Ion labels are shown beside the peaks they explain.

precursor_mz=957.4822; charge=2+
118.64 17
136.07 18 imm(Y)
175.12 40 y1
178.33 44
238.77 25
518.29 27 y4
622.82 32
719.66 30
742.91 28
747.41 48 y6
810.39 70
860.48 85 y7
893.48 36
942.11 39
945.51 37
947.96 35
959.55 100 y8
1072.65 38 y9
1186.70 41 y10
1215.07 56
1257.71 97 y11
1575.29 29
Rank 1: SYDQYANLVLTQTIER, 0.99
PTMs: none
Mass error: -1.7 ppm
Share of listed intensity explained: 51%
Backbone bonds with an ion: 8 of 15
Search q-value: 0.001
Protein: U6 snRNA-associated Sm-like protein LSm1 (LSM1, A0A2T0AH12)
Residues: 39-54
Observed mass: 1912.950 Da
Residues the ladder does not order: S1-Y5, T11-Q12, T13-E15

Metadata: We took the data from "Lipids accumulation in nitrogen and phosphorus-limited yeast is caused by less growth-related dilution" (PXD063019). The study covers Yarrowia lipolytica and Rhodotorula toruloides. Sample conditions: strain: IFO0880; material: cells; method: label-free data-dependent acquisition, Orbitrap Fusion Lumos. Digestion of the proteins employed trypsin. MS2 fragmentation method: HCD.